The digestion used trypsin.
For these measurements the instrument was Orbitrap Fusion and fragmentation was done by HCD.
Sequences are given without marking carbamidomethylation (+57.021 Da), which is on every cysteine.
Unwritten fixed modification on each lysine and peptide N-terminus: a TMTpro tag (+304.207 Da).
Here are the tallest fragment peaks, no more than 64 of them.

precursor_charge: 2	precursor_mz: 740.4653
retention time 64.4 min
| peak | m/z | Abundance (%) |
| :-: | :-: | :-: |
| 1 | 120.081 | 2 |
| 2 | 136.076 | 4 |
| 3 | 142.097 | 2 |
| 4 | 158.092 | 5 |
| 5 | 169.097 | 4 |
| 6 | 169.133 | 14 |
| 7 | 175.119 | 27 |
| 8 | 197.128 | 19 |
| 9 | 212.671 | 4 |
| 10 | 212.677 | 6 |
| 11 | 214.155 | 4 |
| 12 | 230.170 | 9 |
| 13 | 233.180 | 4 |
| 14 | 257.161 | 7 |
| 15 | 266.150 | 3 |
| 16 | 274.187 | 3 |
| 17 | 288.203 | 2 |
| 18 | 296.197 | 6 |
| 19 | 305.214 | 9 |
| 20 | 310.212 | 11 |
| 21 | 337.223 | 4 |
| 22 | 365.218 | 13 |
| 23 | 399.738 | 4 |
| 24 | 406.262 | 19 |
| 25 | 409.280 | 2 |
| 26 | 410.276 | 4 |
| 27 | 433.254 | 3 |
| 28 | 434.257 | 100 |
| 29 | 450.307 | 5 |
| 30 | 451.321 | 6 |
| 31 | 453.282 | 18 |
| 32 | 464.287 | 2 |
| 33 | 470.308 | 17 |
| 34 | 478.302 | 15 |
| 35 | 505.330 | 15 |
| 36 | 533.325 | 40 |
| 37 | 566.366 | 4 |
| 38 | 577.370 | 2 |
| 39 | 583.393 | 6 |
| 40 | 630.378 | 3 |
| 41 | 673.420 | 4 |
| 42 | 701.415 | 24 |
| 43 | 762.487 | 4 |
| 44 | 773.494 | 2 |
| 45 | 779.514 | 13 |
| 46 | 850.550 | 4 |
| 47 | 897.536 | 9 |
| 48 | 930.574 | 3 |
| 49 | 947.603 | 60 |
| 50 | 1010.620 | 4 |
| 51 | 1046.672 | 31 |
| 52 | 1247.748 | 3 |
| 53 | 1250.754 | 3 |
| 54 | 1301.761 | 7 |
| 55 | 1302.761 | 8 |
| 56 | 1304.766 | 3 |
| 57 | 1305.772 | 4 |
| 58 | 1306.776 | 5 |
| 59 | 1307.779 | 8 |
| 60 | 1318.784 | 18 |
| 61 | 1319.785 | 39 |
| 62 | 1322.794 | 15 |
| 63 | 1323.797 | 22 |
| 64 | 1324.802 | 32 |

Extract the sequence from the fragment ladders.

Given a precursor m/z of 740.4653 and a charge of 2+, the neutral mass equals 1478.916 Da.

Start at 19.018 (water plus a proton) and follow the y series from the C-terminus:
y1 175.119: +156.101 = R
y2 274.187: +99.068 = V
y4 470.308: +196.121 = possibly P + V (order not shown)
y5 583.393: +113.085 = L/I
y7 779.514: +196.121 = possibly P + V (order not shown)
y8 850.550: +71.036 = A
y9 947.603: +97.053 = P
y10 1046.672: +99.069 = V
Mass difference, last y ion to MH+: 433.25 = E with the terminal +304.21

b ladder (N-terminus first), start = proton (1.007):
b1 434.257: +433.250 = E with the terminal +304.21
b2 533.325: +99.068 = V
b3 630.378: +97.053 = P
b4 701.415: +71.037 = A
b6 897.536: +196.121 = possibly P + V (order not shown)
b7 1010.620: +113.084 = L/I

Reading, N- to C-terminus: EVPA{196.121}L{196.121}VR (unresolved stretches are given as masses). L stands for leucine or isoleucine, which have the same mass.

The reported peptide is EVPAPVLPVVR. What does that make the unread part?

196.121 Da is PV, whose residues add up to 196.121.
196.121 Da is PV, whose residues add up to 196.121.
Its calculated mass is 1478.915 Da, and the precursor gives 1478.916.

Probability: 99%
Marked peaks: 175.119 y1 +R, 274.187 y2 +V, 470.308 y4 +PV, 583.393 y5 +L, 779.514 y7 +PV, 850.550 y8 +A, 947.603 y9 +P, 1046.672 y10 +V, 434.257 b1 +E, 533.325 b2 +V, 630.378 b3 +P, 701.415 b4 +A, 897.536 b6 +PV, 1010.620 b7 +L, 158.092 y1-NH3, 257.161 y2-NH3, 453.282 y4-NH3, 566.366 y5-NH3, 762.487 y7-NH3, 930.574 y9-NH3, 406.262 a1, 505.330 a2, 673.420 a4, 169.097 internal-PA, 169.133 internal-VP-CO, 197.128 internal-VP, 266.150 internal-PAP, 296.197 internal-PVV, 310.212 internal-PVL, 365.218 internal-VPAP, 409.280 internal-VLPV, 478.302 internal-PAPVL, 305.214 whole tag